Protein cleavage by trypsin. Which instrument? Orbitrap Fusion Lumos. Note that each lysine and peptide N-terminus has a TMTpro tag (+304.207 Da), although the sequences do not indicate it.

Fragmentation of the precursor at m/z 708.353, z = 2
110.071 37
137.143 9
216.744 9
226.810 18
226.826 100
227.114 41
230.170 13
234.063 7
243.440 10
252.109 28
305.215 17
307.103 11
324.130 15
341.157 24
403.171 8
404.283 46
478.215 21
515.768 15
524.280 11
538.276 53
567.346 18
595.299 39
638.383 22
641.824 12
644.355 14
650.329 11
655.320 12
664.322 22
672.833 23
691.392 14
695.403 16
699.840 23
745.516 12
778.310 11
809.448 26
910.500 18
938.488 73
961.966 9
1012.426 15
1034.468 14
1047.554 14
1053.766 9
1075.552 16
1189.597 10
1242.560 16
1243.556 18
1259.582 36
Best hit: VYAGNEHNHA (99%)
Calculated mass: 1414.6914 Da; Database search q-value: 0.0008; Cleavage: one end was not made by the enzyme
Peak annotations: 110.071 immonium H, 227.114 y2, 252.109 internal HN, 305.215 intact tag, 324.130 y3-NH3, 341.157 y3, 404.283 b1, 478.215 y4, 538.276 b7²⁺, 567.346 b2, 595.299 b8²⁺, 638.383 b3, 655.320 b9-NH3²⁺, 695.403 b4, 699.840 prec-NH3²⁺, 809.448 b5, 910.500 a6, 938.488 b6, 1012.426 y9, 1047.554 a7, 1075.552 b7, 1189.597 b8